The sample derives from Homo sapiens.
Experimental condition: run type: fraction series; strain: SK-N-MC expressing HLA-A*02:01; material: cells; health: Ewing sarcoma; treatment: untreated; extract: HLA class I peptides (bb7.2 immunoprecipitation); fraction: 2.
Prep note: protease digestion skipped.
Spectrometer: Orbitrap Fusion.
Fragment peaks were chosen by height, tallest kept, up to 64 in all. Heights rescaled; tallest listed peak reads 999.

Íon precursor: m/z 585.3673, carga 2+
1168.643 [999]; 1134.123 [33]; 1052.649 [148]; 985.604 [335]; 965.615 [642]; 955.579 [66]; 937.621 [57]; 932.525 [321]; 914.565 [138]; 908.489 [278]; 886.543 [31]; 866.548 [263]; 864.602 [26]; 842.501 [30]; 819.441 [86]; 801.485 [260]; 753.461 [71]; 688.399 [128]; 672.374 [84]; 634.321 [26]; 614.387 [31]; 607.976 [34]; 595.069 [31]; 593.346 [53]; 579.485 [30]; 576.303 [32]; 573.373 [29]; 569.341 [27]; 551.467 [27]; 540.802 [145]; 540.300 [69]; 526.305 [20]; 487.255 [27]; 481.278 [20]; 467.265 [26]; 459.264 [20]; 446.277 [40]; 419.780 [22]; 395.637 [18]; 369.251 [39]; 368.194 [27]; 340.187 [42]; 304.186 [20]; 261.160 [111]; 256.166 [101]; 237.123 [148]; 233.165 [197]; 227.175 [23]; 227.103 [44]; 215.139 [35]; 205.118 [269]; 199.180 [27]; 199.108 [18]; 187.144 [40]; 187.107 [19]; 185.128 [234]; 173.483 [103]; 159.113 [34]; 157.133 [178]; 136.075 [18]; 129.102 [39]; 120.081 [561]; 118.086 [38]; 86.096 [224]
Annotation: 118.086: y1+ +V, 205.118: y2+ +S, 304.186: y3+ +V, 573.373: y5+ +RI, 688.399: y6+ +D, 801.485: y7+ +L, 914.565: y8+ +L, 985.604: y9+ +A, 185.128: b2+ +AL, 256.166: b3+ +A, 369.251: b4+ +L, 753.461: b7+ +LDR, 866.548: b8+ +I, 965.615: b9+ +V, 1052.649: b10+ +S, 187.107: y2-H2O+, 157.133: a2+, 937.621: a9+, 199.180: int(LL-CO), 227.175: int(LL), 86.096: L/I immonium
Likeliest peptide: ALALLDRIVSV
Confidence: 0.99
Next best: -
Chemical formula: C53H96N14O15; Calculated mass: 1168.7180 Da; Precursor mass error: +1.8 ppm; Share of listed intensity explained: 44%; Backbone bonds with an ion: 9 of 10; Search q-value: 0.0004; Protein: Nuclear pore complex protein Nup205 (NUP205, Q92621); Organism: Homo sapiens; Precursor neutral mass: 1168.720 Da; Stretches of unproven order: A1-L2